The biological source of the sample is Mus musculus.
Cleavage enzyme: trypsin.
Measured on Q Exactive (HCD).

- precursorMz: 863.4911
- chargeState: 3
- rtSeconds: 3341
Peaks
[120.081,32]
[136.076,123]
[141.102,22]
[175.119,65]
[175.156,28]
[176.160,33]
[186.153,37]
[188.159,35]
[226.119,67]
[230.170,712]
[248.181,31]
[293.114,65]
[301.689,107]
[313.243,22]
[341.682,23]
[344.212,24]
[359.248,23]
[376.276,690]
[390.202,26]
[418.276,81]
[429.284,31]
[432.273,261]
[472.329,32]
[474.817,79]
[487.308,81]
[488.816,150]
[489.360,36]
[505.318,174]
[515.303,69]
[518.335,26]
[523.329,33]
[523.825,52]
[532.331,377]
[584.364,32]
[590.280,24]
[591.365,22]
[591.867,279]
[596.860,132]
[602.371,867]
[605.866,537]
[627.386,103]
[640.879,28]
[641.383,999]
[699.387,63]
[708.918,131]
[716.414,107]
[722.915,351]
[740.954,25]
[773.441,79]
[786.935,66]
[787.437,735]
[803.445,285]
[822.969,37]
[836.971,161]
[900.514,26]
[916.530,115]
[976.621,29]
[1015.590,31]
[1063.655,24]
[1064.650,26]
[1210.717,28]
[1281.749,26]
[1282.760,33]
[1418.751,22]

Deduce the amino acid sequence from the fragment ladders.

The precursor ion (m/z 863.4911, charge 3+) has a neutral mass of 2587.451 Da.

y series | from C-terminus | start H2O + H+ (19.018):
y1 376.276: +357.258 = K(+229.16)
y2 505.318: +129.042 = E
y3 602.371: +97.053 = P
y4 716.414: +114.043 = N
y5 803.445: +87.031 = S
y6 916.530: +113.085 = L/I
y7 1015.590: +99.060 = V
MH+ exceeds the last y ion by 1572.87, corresponding to an unassigned stretch

b ions, from the N-terminus, starting at a proton (1.007):
b(n) 976.621: +975.614 = an unassigned stretch
b(n) 1063.655: +87.034 = S
b(n) 1210.717: +147.062 = F
b(n) 1281.749: +71.032 = A

Across the two ladders, b 1281.749 to the complement of y 1015.590: 292.13 = an unassigned stretch

The steps fix (975.614 Da)SFA(292.13 Da)VLSNPEK(tmt), where a mass stands for residues that they leave open. Read L as L or I.

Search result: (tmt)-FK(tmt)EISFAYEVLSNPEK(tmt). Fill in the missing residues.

The gap of 975.614 is (tmt)-FK(tmt)EI, calculated 975.616.
The gap of 292.13 is YE, calculated 292.106.
Calculated mass 2587.451 Da; observed 2587.451 Da.

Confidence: 0.99
Peak annotations:
m/z 120.081: immonium F
m/z 136.076: immonium Y
m/z 230.170: tag ion
m/z 293.114: int(YE)
m/z 301.689: y3++
m/z 359.248: y1-NH3
m/z 376.276: y1
m/z 432.273: b3++
m/z 487.308: y2-H2O
m/z 488.816: b4++
m/z 505.318: y2
m/z 523.329: b5-H2O++
m/z 532.331: b5++
m/z 584.364: y3-H2O
m/z 596.860: b6-H2O++
m/z 602.371: y3
m/z 605.866: b6++
m/z 641.383: b7++
m/z 699.387: y4-NH3
m/z 716.414: y4
m/z 722.915: b8++
m/z 787.437: b9++
m/z 803.445: y5
m/z 836.971: b10++
m/z 916.530: y6
m/z 976.621: b4
m/z 1015.590: y7
m/z 1063.655: b5
m/z 1064.650: b5 13C
m/z 1210.717: b6
m/z 1281.749: b7
m/z 1282.760: b7 13C